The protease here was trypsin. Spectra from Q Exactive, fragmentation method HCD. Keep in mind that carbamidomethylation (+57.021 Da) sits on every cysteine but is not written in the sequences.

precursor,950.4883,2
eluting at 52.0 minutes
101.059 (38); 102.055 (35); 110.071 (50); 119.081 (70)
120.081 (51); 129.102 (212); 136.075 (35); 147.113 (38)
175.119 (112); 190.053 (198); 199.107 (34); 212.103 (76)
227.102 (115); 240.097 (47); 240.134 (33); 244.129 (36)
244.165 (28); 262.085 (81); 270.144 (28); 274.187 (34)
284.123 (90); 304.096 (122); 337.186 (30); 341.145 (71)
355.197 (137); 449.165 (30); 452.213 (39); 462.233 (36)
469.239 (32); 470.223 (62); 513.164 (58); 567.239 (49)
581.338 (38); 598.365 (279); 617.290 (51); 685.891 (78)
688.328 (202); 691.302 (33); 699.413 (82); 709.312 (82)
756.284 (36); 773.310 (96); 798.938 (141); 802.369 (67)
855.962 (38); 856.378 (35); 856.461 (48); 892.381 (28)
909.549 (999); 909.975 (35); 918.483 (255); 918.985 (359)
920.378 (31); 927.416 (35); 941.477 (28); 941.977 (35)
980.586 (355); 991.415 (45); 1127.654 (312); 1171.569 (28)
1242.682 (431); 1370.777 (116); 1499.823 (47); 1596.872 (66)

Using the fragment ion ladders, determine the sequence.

The neutral mass calculated from the precursor m/z 950.4883 and charge 2+ is 1898.962 Da.

y series, read from the C-terminus, starting from water plus a proton (19.018):
y1 175.119: +156.101 = R
y2 274.187: +99.068 = V
y(n) 598.365: +324.178 = unidentified residues
y(n) 699.413: +101.048 = T
y(n) 909.549: +210.136 = tentatively L/I + P, order unknown
y(n) 980.586: +71.037 = A
y(n) 1127.654: +147.068 = F
y(n) 1242.682: +115.028 = D
y(n) 1370.777: +128.095 = K
y(n) 1499.823: +129.046 = E
y(n) 1596.872: +97.049 = P
Gap from the last y ion to MH+: 303.10 = unidentified residues

b ions read from the N-terminal end; the starting point is a proton (1.007):
b1 190.053: +189.046 = M(+15.99) with the terminal +42.01
b2 304.096: +114.043 = N
b(n) 773.310: +469.214 = unidentified residues
b(n) 920.378: +147.068 = F
b(n) 991.415: +71.037 = A

These singly charged ions give only part of the sequence: (+42.01)-M(+15.99)NPEKDFA<gap 210.136>T<gap 324.178>VR.

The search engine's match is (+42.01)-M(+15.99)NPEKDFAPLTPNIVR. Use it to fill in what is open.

Gap 210.136 -> PL (210.137)
Gap 324.178 -> PNI (324.180)
Calculated mass 1898.956 Da; observed 1898.962 Da.

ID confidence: high, 99%
Fragment annotation: 102.055 [imm. E]; 120.081 [imm. F]; 175.119 [y1]; 190.053 [b1]; 199.107 [internal TP]; 212.103 [internal NP]; 227.102 [internal PE]; 240.097 [b2-CH4SO]; 244.129 [internal KD]; 274.187 [y2]; 304.096 [b2]; 337.186 [internal PEK-H2O]; 341.145 [internal NPE]; 355.197 [internal PEK]; 462.233 [internal KDFA]; 469.239 [internal NPEK]; 470.223 [internal PEKD]; 513.164 [b4-NH3]; 581.338 [y5-NH3]; 598.365 [y5]; 617.290 [internal PEKDF]; 685.891 [y12^2]; 688.328 [internal PEKDFA]; 699.413 [y6]; 709.312 [b6-CH4SO]; 756.284 [b6-NH3]; 773.310 [b6]; 798.938 [y14^2]; 855.962 [y15^2]; 856.378 [b7-CH4SO]; 856.461 [y15^2 isotope]; 892.381 [a7]; 909.549 [y8]; 918.483 [p-CH4SO^2]; 918.985 [p-CH4SO^2 isotope]; 920.378 [b7]; 927.416 [b8-CH4SO]; 941.477 [p-H2O^2]; 941.977 [p-NH3^2]; 980.586 [y9]; 991.415 [b8]; 1127.654 [y10]; 1242.682 [y11]; 1370.777 [y12]; 1499.823 [y13]; 1596.872 [y14]